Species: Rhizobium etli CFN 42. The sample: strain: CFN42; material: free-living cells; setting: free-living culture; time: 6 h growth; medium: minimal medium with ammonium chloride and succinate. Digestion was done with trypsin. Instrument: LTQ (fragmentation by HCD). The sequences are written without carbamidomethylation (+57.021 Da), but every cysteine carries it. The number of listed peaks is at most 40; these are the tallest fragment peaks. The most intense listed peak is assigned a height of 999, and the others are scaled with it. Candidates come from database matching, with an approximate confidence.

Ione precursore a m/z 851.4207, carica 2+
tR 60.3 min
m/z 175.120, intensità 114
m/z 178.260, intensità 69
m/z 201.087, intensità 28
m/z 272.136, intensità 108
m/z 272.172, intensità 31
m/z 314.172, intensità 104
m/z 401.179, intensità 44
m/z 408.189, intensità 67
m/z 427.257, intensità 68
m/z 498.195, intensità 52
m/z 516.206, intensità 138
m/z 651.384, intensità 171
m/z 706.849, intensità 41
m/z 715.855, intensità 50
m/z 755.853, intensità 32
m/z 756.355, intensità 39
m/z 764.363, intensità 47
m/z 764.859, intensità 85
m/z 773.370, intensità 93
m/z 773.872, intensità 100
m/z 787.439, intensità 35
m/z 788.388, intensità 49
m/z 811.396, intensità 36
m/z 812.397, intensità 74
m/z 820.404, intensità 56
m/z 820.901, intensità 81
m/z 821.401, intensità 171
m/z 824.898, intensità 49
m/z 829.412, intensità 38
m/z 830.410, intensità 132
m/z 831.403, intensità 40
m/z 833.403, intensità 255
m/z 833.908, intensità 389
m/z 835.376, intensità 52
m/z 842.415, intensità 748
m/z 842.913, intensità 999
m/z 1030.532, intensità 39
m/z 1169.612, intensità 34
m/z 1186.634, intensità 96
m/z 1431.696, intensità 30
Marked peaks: 175.120 y1 +R; 272.172 y2 +P; 1030.532 y9; 1186.634 y10 +R; 715.855 y12++ +ED; 773.370 y13++ +D; 272.136 b2 +RD; 401.179 b3 +E; 516.206 b4 +D; 764.363 b13++; 1169.612 y10-NH3; 706.849 y12-H2O++; 764.859 y13-NH3++; 498.195 b4-H2O; 755.853 b13-NH3++; 842.415 p-H2O++; 842.913 p-NH3++; 756.355 b13-NH3++ 13C; 773.872 y13++ 13C
Ranked matches:
1. RDEDRWEVTAATPR (99%)
Modifications: none; Formula: C71H112N24O25; Calculated mass: 1700.8230 Da; Error: +2.2 ppm; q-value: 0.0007; Protein match: Uncharacterized protein (GGE46_005880, A0A7W6VH92); Position in protein: 33-46; Observed mass: 1700.827 Da; Residues the ladder does not order: W6-T12